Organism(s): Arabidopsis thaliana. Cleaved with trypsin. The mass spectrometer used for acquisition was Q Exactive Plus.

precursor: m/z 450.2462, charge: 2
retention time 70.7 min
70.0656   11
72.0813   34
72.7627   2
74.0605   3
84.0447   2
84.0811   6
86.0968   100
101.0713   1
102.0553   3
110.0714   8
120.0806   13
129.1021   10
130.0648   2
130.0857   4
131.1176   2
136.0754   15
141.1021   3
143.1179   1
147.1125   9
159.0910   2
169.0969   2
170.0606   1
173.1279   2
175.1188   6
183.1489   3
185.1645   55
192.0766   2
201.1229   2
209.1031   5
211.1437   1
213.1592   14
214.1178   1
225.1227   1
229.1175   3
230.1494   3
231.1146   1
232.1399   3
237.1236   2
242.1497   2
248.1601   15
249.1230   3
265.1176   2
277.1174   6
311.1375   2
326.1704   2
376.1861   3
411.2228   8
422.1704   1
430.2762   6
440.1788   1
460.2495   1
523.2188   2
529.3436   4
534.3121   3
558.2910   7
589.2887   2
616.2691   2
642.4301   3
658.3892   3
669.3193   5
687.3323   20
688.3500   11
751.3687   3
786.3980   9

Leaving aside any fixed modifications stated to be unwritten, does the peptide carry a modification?
No, none.

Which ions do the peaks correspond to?
y1 +K 147.11 | y2 +T 248.16 | y3 +Y 411.22 | y4 +F 558.29 | y5 +E 687.33 | y6 +V 786.40 | b2 +LV 213.16 | y1-18 129.10 | y1-17 130.09 | y2-18 230.15 | y5-18 669.32 | a2 185.16 | int(VE-28) 201.12 | int(VE) 229.12 | int(YT-28) 237.12 | int(EF-28) 249.12 | int(YT) 265.12 | int(EF) 277.12 | int(FY) 311.14 | int(VEF) 376.19 | int(EFY-18) 422.17 | int(EFY) 440.18 | Imm-V 72.08 | Imm-T 74.06 | Imm-E-18 84.04 | Imm-K-17 84.08 | Imm-L/I 86.10 | Imm-E 102.06 | Imm-F 120.08 | Imm-Y 136.08

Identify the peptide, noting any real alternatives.
#1 LVEFYTK (prob. 99%)

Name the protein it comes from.
Probable nucleoredoxin 1 (At1g60420, O80763), residues 225 to 231; it is shared, with other genes numbering 3.

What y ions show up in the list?
y1, y2, y3, y4, y5 and y6.

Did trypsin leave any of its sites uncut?
None.